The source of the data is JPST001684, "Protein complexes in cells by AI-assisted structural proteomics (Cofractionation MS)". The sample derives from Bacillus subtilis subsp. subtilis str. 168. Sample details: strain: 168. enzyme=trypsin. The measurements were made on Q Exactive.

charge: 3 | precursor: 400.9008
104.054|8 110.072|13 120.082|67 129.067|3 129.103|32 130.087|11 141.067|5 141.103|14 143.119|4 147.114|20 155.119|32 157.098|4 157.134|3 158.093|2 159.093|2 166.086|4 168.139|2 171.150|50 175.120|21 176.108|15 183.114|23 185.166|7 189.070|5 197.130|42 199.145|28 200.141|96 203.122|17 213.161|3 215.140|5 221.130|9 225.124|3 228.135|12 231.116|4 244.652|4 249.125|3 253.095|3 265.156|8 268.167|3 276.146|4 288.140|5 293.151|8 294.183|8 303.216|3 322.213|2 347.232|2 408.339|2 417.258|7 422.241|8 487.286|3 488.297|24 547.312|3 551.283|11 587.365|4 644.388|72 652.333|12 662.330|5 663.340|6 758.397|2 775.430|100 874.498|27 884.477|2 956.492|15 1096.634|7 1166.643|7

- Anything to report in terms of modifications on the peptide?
  No modification to report.

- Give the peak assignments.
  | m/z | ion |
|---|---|
| 104.054 | imm. M |
| 129.103 | internal GV-CO |
| 157.098 | internal GV |
| 158.093 | y1-NH3+ |
| 171.150 | internal VV-CO |
| 175.120 | y1+ |
| 185.166 | internal IV-CO |
| 189.070 | internal MG |
| 199.145 | internal VV |
| 200.141 | a2+ |
| 203.122 | internal VM-CO |
| 213.161 | internal IV |
| 228.135 | b2+ |
| 231.116 | internal VM |
| 244.652 | y4++ |
| 288.140 | internal VMG |
| 294.183 | y5++ |
| 303.216 | y2+ |
| 417.258 | y3+ |
| 487.286 | y9++ |
| 488.297 | y4+ |
| 587.365 | y5+ |
| 644.388 | y6+ |
| 758.397 | y7-NH3+ |
| 775.430 | y7+ |
| 874.498 | y8+ |

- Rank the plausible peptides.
  NIVVMGVANKR
Match confidence: 99%
Alternative assignments: none

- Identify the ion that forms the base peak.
  At m/z 775.430 the ion is y7+, which denotes the last 7 residues (MGVANKR), charge 1+.

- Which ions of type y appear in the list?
  y1, y2, y3, y4, y5, y6, y7, y8 and y9.

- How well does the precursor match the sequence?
  m/z (calc) = 400.9009; error = -0.2 ppm.